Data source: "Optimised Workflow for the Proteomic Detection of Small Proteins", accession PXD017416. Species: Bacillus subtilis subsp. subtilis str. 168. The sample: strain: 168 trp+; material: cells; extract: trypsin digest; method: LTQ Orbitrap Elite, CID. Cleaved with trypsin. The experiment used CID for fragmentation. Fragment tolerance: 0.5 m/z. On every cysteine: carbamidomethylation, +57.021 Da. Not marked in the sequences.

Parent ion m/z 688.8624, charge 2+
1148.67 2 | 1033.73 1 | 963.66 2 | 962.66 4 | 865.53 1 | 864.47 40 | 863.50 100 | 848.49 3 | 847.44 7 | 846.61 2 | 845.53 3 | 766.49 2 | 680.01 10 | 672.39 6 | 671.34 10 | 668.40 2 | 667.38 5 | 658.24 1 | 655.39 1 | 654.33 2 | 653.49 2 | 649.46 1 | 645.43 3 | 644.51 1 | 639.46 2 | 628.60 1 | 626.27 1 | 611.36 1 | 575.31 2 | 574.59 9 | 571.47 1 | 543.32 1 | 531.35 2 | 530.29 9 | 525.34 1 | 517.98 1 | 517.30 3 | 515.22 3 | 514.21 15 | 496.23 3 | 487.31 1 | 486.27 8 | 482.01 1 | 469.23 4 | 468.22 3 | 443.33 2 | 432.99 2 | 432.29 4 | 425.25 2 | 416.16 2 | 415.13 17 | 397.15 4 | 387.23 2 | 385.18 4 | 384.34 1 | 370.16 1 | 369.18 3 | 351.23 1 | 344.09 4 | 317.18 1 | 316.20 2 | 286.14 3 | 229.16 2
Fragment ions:
229.16 b2+
316.20 a3+
344.09 b3+
387.23 a4+
397.15 b4-H2O+
415.13 b4+
432.29 y8++
486.27 a5+
496.23 b5-H2O+
514.21 b5+
515.22 b5+ 13C
517.30 y10++
530.29 y5+
531.35 y5+ 13C
574.59 y11++
639.46 y12++
667.38 y6+
668.40 y6+ 13C
680.01 precursor-H2O++
766.49 y7+
845.53 y8-H2O+
846.61 y8-H2O+ 13C
847.44 b8+
848.49 b8+ 13C
863.50 y8+
864.47 y8+ 13C
962.66 y9+
963.66 y9+ 13C
Best candidate: VEDAVPVHPNTAK
Estimated confidence: 0.99
PTMs: none
Calculated mass: 1375.7096 Da
Mass error: +0.5 ppm
From protein: Probable L-serine dehydratase, beta chain (sdaAB, O34635)
Location: 96-108
Species: Bacillus subtilis
Neutral mass: 1375.710 Da
Order not fixed by the main ion series: P9-K13